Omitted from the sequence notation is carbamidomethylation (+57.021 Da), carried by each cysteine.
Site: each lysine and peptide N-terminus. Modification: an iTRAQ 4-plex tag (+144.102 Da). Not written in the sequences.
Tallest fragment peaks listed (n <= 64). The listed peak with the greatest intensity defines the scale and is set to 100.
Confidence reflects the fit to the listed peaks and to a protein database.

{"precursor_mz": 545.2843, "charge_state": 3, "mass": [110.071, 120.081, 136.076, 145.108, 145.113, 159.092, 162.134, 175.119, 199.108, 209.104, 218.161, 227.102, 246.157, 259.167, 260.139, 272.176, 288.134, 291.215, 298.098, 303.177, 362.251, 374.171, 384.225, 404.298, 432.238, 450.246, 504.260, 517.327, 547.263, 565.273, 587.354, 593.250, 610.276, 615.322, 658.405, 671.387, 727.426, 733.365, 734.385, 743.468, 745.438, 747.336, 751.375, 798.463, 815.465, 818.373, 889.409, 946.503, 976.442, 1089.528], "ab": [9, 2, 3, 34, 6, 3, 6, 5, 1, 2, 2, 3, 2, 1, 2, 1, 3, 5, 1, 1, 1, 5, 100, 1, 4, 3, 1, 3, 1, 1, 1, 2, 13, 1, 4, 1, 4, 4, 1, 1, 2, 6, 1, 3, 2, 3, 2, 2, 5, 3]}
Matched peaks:
ion	m/z
y1	175.119
y2	303.177
y3	450.246
y4	610.276
y5	747.336
y5²⁺	374.171
y6	818.373
y7	889.409
y8	976.442
y9	1089.528
b1	246.157
b2	432.238
b4	658.405
b5	745.438
y4-NH3	593.250
b5-H2O	727.426
b6-H2O	798.463
a1	218.161
a3	517.327
immonium H	110.071
immonium F	120.081
immonium W	159.092
tag ion	145.108
Sequence: TWLLSAAHCFQR
Match confidence: 99%
Elemental formula: C71[13C]3H112N21[15N]O18S
Precursor mass error: -0.4 ppm
Explained intensity: 43%
Backbone bonds with an ion: 11 of 11
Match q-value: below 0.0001
Source protein: Inactive serine protease 39 (Prss39, O70169)
Position in protein: 101-112
Protein's organism: Mus musculus
Measured neutral mass: 1632.831 Da
Order taken from the database: none

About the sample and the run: Source organism: Mus musculus. Sample details: material: sperm; itraq mix: Cmtm4 knockout and wild type. The protein sample was treated with trypsin for digestion. Spectra from Q Exactive.